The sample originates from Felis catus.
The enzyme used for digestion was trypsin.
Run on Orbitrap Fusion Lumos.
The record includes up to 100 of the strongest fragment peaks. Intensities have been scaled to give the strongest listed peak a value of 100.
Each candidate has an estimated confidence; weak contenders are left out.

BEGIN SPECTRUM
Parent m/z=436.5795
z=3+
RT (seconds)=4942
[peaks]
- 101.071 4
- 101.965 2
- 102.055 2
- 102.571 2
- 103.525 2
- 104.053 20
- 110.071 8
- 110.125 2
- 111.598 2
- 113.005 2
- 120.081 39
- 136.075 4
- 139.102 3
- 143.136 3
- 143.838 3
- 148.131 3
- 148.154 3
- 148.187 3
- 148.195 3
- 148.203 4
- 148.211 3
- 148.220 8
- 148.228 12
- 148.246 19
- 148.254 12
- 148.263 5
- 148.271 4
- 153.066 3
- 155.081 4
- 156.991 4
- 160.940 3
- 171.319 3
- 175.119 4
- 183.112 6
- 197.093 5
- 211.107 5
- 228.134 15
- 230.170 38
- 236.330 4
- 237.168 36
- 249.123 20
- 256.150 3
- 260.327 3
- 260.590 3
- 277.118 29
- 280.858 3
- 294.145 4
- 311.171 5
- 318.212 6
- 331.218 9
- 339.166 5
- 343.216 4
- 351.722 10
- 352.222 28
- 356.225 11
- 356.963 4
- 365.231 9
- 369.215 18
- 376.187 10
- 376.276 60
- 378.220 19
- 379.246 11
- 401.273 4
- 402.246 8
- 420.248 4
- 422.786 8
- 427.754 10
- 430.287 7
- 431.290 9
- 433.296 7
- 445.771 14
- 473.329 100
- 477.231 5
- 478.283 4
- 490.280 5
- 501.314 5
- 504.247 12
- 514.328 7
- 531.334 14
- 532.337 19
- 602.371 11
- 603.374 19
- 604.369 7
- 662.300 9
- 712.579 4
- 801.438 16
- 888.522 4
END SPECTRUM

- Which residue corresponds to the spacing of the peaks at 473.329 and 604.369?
  The two peaks differ by 131.040; this matches methionine (M), residue mass 131.040.

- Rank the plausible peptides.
  FEVQVTMPK(tmt) [99%]

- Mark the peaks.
  y2	473.33
y1	376.28
F immonium	120.08
whole tag	230.17
y2++	237.17
b2	277.12
M immonium	104.05
a2	249.12
b4	504.25
b3	376.19
y3	604.37
Q immonium	101.07
E immonium	102.06

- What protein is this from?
  Alpha-2-macroglobulin (A2M, A0ABI7YCN6), residues 218 to 226.